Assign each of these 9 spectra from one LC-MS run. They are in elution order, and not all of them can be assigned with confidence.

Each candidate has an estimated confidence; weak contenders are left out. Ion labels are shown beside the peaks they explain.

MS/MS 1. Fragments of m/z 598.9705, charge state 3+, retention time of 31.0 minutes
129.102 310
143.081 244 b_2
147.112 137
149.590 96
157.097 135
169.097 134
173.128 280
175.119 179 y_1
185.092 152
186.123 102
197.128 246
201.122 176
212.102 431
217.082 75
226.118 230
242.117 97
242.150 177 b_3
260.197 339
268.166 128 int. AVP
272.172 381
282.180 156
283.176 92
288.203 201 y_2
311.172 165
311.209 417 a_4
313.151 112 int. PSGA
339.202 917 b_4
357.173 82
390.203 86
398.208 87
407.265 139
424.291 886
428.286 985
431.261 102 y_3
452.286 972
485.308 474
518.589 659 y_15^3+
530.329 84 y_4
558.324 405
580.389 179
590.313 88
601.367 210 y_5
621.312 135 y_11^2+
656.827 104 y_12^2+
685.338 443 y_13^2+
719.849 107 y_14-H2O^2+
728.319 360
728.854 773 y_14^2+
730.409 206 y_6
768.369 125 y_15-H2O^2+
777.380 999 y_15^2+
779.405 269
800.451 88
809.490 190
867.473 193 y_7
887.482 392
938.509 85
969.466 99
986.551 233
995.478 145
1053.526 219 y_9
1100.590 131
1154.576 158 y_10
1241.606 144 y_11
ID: AAVPSGASTGEHEAVE(+14.02)LR, strong

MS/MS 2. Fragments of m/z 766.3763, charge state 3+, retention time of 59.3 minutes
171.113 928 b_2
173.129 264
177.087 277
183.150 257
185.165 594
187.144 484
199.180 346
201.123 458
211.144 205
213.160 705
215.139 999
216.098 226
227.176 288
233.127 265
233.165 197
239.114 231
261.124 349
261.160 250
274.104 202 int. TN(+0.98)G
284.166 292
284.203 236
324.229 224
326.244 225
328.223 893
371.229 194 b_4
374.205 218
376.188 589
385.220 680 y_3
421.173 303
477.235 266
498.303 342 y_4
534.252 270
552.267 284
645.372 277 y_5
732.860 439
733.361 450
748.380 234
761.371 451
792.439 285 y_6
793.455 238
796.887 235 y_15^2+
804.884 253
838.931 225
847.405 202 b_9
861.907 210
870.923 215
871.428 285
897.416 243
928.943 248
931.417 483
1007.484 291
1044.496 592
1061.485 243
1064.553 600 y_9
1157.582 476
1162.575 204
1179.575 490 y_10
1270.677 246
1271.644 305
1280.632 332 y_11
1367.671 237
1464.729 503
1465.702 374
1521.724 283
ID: GILSM(+15.99)ANSGPATN(+0.98)GSQFFITHK at M+2, strong

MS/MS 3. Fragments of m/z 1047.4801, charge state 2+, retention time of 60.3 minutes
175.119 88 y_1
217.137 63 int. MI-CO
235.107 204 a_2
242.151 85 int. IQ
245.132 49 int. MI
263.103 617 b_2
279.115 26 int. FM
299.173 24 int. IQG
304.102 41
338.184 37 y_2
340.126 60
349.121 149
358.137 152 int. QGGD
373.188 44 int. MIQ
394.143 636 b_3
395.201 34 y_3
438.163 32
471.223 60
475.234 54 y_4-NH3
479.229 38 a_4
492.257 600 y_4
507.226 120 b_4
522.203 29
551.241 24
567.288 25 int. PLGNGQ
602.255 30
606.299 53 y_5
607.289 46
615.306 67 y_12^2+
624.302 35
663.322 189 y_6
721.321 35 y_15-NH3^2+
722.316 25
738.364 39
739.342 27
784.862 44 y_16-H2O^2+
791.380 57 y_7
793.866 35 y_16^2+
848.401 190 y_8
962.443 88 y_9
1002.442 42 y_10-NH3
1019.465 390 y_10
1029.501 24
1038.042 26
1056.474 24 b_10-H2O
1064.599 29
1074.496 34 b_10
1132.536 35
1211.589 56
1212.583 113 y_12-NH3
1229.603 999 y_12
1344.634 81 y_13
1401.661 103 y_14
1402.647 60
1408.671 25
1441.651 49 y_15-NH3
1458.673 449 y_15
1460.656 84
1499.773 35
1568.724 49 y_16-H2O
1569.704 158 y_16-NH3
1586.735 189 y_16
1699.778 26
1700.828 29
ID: DFMIQGGDPLGNGQGNPGYR at M+1, very strong

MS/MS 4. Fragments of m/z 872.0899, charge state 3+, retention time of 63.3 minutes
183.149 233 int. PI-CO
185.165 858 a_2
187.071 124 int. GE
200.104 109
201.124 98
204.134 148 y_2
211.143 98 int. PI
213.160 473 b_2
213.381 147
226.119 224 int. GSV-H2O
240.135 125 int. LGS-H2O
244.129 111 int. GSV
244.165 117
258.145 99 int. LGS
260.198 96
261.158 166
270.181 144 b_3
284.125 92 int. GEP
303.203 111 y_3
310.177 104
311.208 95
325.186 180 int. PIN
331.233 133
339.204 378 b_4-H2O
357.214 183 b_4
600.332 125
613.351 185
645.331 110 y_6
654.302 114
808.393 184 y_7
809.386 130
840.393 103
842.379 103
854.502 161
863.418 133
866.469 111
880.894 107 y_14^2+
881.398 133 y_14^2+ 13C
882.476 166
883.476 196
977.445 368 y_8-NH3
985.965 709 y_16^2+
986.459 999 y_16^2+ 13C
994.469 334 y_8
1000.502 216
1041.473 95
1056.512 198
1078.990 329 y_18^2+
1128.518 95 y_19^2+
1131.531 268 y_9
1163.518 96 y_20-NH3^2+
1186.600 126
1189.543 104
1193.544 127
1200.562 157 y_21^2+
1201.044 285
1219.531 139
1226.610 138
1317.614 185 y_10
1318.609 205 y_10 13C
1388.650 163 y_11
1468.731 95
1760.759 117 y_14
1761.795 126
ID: VLGSVGEPINEEAWHWYNNNVGK at M+2, very strong

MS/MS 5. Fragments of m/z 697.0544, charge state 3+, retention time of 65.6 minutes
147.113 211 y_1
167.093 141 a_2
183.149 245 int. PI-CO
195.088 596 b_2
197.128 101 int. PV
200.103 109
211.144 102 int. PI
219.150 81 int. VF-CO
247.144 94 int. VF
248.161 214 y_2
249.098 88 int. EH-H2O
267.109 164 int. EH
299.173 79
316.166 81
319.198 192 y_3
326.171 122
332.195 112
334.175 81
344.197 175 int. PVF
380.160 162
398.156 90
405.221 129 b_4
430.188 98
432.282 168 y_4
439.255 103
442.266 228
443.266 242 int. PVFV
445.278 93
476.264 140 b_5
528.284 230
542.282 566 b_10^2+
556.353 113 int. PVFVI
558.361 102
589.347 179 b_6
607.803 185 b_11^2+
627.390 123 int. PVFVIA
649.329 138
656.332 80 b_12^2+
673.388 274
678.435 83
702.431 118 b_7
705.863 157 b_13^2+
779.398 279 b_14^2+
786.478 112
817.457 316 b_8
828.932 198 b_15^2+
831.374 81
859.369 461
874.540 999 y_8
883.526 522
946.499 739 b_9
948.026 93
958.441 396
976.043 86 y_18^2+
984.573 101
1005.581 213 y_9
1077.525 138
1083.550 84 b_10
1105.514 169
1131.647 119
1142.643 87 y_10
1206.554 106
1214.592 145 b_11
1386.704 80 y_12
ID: HGPIALIDEHMPVFVIATK at M+1, very strong

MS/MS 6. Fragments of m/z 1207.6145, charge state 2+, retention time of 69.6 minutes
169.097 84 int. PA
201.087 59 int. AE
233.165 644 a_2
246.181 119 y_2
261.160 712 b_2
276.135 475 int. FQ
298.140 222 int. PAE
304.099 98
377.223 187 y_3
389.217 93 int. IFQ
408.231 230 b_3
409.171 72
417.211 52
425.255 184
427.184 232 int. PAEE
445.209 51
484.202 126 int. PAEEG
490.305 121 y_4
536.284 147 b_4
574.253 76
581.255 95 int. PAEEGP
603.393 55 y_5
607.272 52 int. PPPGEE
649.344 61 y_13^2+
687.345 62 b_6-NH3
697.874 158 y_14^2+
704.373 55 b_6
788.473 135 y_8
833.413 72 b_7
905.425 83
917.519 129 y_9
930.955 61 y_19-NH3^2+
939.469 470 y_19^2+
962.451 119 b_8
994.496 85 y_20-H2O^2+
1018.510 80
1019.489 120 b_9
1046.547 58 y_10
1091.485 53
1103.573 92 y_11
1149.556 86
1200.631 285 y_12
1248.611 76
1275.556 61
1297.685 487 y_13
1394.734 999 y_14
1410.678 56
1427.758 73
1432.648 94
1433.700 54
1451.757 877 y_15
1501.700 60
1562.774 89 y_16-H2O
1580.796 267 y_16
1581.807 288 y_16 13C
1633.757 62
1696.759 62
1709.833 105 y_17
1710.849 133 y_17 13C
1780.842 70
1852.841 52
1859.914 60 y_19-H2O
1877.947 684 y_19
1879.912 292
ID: FIFQPAEEGPPPGEEGGALLMVK at M+1, very strong

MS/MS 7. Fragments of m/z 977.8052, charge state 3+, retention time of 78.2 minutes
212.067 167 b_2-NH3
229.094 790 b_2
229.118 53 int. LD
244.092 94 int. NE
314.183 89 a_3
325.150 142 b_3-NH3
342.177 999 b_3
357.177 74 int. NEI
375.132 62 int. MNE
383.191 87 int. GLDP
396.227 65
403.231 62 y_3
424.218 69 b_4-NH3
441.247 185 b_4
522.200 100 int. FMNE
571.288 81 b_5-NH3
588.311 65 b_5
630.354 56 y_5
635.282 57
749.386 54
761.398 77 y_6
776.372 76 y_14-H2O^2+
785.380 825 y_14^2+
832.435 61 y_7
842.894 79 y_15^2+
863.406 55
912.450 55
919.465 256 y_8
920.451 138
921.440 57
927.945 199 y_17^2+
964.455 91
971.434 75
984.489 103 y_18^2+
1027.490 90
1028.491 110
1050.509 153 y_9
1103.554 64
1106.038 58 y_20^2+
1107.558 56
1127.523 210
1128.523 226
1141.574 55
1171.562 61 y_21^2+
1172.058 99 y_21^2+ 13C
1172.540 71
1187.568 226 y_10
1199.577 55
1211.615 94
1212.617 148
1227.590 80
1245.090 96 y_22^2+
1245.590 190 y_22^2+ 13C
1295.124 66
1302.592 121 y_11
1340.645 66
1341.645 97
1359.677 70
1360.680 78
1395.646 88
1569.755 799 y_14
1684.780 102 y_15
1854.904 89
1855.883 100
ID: NNLVFMNEIGLDPGLDHMSAMQVIDR at M+2, strong or NNLVFMN(+0.98)EIGLDPGLDHMSAMQVIDR at M+1, very weak

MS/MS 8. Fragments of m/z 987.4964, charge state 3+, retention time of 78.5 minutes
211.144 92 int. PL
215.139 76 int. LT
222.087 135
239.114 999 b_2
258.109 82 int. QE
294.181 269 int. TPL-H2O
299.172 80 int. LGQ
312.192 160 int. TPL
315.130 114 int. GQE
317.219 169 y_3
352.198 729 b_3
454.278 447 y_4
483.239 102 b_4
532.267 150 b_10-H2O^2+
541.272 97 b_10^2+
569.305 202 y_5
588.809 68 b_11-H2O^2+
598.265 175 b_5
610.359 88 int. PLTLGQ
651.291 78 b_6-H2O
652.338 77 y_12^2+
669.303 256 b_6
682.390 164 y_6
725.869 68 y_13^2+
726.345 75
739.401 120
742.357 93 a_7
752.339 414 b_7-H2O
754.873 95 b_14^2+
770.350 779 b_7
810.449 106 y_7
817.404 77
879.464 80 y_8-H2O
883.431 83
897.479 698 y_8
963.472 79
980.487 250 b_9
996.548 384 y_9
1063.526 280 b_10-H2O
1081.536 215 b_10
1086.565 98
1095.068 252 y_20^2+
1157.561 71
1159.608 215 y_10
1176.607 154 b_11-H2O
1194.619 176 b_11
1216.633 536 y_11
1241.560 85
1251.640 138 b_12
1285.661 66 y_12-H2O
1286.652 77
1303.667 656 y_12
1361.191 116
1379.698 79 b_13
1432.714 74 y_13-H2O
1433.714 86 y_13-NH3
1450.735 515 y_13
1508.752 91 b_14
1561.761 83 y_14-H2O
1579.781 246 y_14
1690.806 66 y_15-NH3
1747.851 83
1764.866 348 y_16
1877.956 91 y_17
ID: THLMDATPLTLGQEFSGYVSQLDHGLK at M+2, very strong

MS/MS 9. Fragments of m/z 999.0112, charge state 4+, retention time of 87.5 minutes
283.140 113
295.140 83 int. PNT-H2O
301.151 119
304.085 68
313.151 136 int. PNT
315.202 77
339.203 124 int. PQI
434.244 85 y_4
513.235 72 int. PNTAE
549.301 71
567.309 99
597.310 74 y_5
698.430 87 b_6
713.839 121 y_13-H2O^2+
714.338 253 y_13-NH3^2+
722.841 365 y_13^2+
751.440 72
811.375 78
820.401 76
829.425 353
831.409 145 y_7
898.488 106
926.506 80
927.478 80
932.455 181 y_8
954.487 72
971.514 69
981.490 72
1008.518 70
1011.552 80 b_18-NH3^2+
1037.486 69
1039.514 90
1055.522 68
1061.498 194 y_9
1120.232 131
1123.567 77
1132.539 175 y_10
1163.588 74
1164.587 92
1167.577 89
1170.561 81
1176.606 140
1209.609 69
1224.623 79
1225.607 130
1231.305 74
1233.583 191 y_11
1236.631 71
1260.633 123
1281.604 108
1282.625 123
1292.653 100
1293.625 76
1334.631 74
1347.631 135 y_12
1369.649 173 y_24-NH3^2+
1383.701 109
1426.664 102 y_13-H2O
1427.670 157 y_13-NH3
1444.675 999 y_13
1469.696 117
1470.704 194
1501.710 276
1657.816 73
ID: LVFPQILDAIQEDIKN(+0.98)TVFSYIPNTAETSFYGMVK, weak or LVFPQILDAIQEDIKNTVFSYIPNTAETSFYGMVK at M+1, very weak or LVFPQILDAIQ(+0.98)EDIKNTVFSYIPNTAETSFYGMVK, very weak

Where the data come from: Origin (species): Maribacter sp. MAR_2009_72. Peptides were generated by digestion with trypsin. The fragmentation method was HCD, and the measurements were made on Q Exactive HF.